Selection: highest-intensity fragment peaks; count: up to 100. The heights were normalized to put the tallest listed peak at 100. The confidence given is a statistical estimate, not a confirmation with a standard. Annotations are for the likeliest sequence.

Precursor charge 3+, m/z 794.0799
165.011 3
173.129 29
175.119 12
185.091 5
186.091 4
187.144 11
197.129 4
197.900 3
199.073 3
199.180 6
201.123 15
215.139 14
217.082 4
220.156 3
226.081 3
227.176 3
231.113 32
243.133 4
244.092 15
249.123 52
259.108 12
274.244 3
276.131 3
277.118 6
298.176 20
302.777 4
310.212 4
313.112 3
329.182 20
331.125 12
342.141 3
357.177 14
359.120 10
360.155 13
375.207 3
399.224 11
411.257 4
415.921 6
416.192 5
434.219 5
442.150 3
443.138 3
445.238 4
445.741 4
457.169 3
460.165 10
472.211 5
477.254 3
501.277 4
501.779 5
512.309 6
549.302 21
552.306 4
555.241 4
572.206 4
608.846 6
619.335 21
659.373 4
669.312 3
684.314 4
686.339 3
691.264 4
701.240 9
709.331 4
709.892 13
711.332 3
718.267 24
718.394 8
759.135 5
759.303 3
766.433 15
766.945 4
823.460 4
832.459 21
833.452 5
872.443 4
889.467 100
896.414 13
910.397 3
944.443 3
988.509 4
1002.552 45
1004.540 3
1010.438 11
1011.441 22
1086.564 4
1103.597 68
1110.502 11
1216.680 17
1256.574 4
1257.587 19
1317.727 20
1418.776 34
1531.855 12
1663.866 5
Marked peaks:
* 889.467 = y7
* 1103.597 = y9
* 249.123 = a2
* 1002.552 = y8
* 1418.776 = y12
* 718.267 = b6-H2O
* 619.335 = y4
* 1317.727 = y11
* 1216.680 = y10
* 244.092 = internal NE
* 766.433 = y13 2+
* 215.139 = internal IT
* 357.177 = internal NEL
* 709.892 = y12 2+
* 360.155 = b3-H2O
* 1531.855 = y13
* 259.108 = b2-H2O
* 331.125 = internal TDN
* 175.119 = y1
* 187.144 = internal IT-CO
* 359.120 = internal DNE
* 460.165 = internal TDNE
* 718.394 = y5
* 199.180 = internal LI-CO
* 608.846 = y10 2+
* 277.118 = b2
* 501.779 = y8 2+
* 434.219 = y3
* 872.443 = y7-NH3
* 659.373 = y11 2+
* 217.082 = internal TD
* 243.133 = internal EL
* 552.306 = y9 2+
* 1086.564 = y9-NH3
* 445.238 = y7 2+
* 197.129 = internal IT-H2O
* 944.443 = b8-H2O
* 227.176 = internal LI
* 226.081 = internal NE-H2O
* 199.073 = internal TD-H2O
* 313.112 = internal TDN-H2O
Sequence: EFTDNELITTLTIGNVK[+57.0215]C[+57.0215]VR
Match probability: 90%
Modified residues: carbamidomethylation on K17 and carbamidomethylation on C18
Calculated monoisotopic mass: 2379.2104 Da
Mass error: +3.1 ppm
Cleavages seen: 12 of 19
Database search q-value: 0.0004
Protein: Fatty acid-binding protein, muscle (fabp, Q9VGM2)
Position in protein: 106-125
Precursor neutral mass: 2379.218 Da
Stretches of unproven order: E1-F2, T3-L7, G14-N15, C18-V19

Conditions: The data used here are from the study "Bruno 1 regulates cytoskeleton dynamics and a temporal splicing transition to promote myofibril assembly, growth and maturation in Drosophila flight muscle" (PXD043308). Taxonomy: Drosophila melanogaster. The sample: material: flight muscle. Protease for the digest: trypsin. MS instrument: Q Exactive HF | fragmentation: HCD.